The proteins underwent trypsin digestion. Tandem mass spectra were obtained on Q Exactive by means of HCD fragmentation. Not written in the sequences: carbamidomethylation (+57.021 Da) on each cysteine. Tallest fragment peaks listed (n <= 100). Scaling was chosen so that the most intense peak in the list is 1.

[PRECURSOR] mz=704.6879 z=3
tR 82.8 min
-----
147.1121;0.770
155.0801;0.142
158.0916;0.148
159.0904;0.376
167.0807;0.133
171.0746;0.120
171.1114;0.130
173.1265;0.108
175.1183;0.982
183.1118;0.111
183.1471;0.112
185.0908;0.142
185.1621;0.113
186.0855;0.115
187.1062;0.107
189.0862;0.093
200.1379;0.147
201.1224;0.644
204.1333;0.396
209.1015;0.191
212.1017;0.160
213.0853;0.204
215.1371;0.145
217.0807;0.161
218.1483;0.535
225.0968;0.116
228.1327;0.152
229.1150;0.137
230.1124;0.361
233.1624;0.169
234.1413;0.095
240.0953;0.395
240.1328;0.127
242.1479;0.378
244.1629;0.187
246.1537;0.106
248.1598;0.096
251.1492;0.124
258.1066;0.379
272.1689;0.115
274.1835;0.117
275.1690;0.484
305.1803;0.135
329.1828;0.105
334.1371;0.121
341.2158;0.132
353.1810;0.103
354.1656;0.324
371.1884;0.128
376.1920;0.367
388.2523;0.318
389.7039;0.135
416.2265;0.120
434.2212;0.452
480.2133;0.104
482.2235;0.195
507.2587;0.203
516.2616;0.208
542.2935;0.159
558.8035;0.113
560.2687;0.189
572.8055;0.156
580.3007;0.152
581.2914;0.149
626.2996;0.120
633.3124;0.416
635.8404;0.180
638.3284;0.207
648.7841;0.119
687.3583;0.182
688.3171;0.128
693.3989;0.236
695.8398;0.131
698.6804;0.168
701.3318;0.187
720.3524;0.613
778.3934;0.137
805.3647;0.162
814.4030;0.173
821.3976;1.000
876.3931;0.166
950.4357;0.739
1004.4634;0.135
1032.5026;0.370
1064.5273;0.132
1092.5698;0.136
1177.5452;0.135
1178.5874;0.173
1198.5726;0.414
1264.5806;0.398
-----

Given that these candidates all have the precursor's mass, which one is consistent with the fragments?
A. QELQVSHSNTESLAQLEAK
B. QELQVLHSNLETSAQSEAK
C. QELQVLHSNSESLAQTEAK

B, sequence QELQVLHSNLETSAQSEAK. b and y ions matched in the spectrum: 4 for A, 11 for B and 7 for C.

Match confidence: 99%
Marked peaks: [(821.3976, "y8"), (147.1121, "y1"), (950.4357, "y9"), (201.1224, "y2-NH3"), (720.3524, "y7"), (218.1483, "y2"), (434.2212, "y4"), (633.3124, "y6"), (1264.5806, "y12"), (240.0953, "b2-H2O"), (258.1066, "b2"), (242.1479, "internal LQ"), (1032.5026, "b9-NH3"), (230.1124, "a2"), (354.1656, "b3-NH3"), (693.3989, "b6-H2O"), (516.2616, "b9-H2O++"), (482.2235, "b4-NH3"), (209.1015, "y4-NH3++"), (701.3318, "y13++"), (698.6804, "precursor-H2O+++"), (217.0807, "internal SE"), (572.8055, "b10-H2O++"), (228.1327, "internal QV"), (580.3007, "b5-H2O"), (581.2914, "b5-NH3"), (200.1379, "y2-H2O"), (1177.5452, "y11"), (341.2158, "internal LQV"), (371.1884, "b3"), (251.1492, "internal LH"), (171.0746, "internal TS-H2O"), (416.2265, "b7-NH3++"), (225.0968, "internal HS"), (329.1828, "y3-H2O"), (353.1810, "b3-H2O"), (189.0862, "internal TS")]